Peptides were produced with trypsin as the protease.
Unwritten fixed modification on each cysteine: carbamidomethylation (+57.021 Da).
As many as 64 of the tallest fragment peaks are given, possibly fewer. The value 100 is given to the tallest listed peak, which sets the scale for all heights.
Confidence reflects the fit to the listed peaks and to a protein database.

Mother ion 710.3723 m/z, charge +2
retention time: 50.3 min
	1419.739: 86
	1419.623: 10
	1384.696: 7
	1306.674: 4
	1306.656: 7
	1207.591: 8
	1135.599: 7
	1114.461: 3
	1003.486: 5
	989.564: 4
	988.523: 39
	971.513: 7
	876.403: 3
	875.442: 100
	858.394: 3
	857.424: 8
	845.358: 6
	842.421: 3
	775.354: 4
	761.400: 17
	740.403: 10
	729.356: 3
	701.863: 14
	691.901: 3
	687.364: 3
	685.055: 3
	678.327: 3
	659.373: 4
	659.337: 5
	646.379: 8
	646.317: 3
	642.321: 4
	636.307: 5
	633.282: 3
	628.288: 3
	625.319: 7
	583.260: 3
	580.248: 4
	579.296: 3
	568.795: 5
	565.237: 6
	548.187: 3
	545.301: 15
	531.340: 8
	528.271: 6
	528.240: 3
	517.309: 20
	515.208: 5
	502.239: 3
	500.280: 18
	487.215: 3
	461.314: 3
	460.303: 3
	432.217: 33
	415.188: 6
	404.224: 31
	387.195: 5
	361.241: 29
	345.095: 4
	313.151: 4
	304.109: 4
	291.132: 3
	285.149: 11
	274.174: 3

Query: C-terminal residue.
Lysine, symbol K.

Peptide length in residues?
A total of 13 residues.

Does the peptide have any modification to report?
The answer is no.

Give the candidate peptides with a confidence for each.
LGNFINDDAVLTK
Conf.: 99%

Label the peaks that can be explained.
b(3) at 285.149; y(3) at 361.241; a(4) at 404.224; b(4)-NH3 at 415.188; b(4) at 432.217; y(4) at 460.303; a(5) at 517.309; b(5)-NH3 at 528.271; y(5) at 531.340; b(5) at 545.301; y(11) 2+ at 625.319; b(6)-NH3 at 642.321; y(6) at 646.379; b(6) at 659.337; p-NH3 2+ at 701.863; y(7) at 761.400; y(8)-H2O at 857.424; y(8) at 875.442; y(9)-NH3 at 971.513; y(9) at 988.523; y(10) at 1135.599; y(12) at 1306.656; p at 1419.739